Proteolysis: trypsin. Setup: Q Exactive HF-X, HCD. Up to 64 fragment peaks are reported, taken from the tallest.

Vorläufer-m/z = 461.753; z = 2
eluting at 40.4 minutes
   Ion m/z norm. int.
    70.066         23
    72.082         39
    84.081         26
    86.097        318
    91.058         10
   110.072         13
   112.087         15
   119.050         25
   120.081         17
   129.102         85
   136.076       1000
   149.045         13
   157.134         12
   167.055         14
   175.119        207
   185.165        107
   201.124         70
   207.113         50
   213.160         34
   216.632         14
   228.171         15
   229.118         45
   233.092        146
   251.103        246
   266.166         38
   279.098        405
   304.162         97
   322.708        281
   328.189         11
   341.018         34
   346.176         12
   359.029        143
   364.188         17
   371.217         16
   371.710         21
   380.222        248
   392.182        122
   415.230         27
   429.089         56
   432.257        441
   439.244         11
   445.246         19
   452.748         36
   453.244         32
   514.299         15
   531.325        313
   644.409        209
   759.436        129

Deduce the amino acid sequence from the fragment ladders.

The precursor's neutral mass is 921.491 Da, given m/z 461.753 and charge 2+.

Stepping through the y ions from the C-terminus, beginning from water plus a proton (19.018):
y1 175.119: +156.101 = R
y2 304.162: +129.043 = E
y3 432.257: +128.095 = K
y4 531.325: +99.068 = V
y5 644.409: +113.084 = L/I
y6 759.436: +115.027 = D
What is left from the last y ion to MH+: 163.06 = Y

Starting from a proton (1.007), the b series reads from the N-terminus:
b2 279.098: +278.091 = a gap that fits D + Y, or F + M, or M + M(+15.99) (order open)
b3 392.182: +113.084 = L/I

Result: YDLVKER, 921.492 Da (calculated). The ladders do not distinguish L from I.

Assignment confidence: secure
Ions assigned:
imm. Y: 136.08
y3: 432.26
b2: 279.10
imm. L/I: 86.10
y4: 531.33
y5++: 322.71
y6++: 380.22
a2: 251.10
y5: 644.41
y1: 175.12
y6: 759.44
b3: 392.18
LV-CO internal: 185.17
y2: 304.16
DL-CO internal: 201.12
DL internal: 229.12
imm. V: 72.08
y4++: 266.17
precursor-H2O++: 452.75
LV internal: 213.16
precursor-NH3++: 453.24
y3-NH3: 415.23
imm. K-NH3: 84.08
y6-NH3++: 371.71
a3: 364.19
y6-H2O++: 371.22
imm. R-NH3: 112.09
VK internal: 228.17
y4-NH3: 514.30
DLV internal: 328.19